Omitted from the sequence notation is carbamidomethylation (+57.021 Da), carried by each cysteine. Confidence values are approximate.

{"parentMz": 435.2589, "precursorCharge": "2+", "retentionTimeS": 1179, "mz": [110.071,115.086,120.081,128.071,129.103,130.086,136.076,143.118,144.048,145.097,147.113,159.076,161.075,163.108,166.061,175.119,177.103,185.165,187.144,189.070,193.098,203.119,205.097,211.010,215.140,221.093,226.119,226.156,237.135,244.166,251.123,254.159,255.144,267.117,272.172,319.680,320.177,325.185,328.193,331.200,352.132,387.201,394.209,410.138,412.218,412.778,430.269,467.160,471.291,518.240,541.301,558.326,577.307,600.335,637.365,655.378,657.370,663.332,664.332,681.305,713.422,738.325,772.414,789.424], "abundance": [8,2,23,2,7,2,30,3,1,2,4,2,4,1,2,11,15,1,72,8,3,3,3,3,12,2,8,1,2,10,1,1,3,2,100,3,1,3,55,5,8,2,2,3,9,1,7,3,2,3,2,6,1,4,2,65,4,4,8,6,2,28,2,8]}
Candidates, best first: {"TLPQVSPK": "99%"}
Calculated monoisotopic mass: 868.5018 Da; Precursor error: +1.6 ppm; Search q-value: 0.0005; Protein: Synaptopodin 2-like protein (Synpo2l, Q8BWB1); Position in protein: 694-701; Observed mass: 868.503 Da; Stretches of unproven order: T1-L2
Interpreted peaks: y1 = 147.113; y2 = 244.166; y3 = 331.200; y4 = 430.269; y5 = 558.326; y6 = 655.378; y6^2 = 328.193; b2 = 215.140; y1-H2O = 129.103; y1-NH3 = 130.086; y2-H2O = 226.156; y5-NH3 = 541.301; y6-H2O = 637.365; y6-NH3^2 = 319.680; a2 = 187.144; int. PQ = 226.119; int. PQV = 325.185; int. PQVS = 412.218
Probably mixed in: MGYMDPR, 2+, precursor 435.19. Ions: y1 = 175.119; b2 = 189.070; y2 = 272.172; b3 = 352.132; y3 = 387.201; y4 = 518.240; y5 = 681.305; y6 = 738.325

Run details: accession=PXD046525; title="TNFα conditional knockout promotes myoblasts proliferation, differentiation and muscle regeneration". The sample was taken from Mus musculus. Conditions of this sample: material: primary myoblasts; genotype: floxed control (Tnf flox); time: 2 days differentiation; extract: nuclear protein fraction. Cleavage enzyme: trypsin. The spectra come from Orbitrap Exploris 480, and fragmentation was by HCD.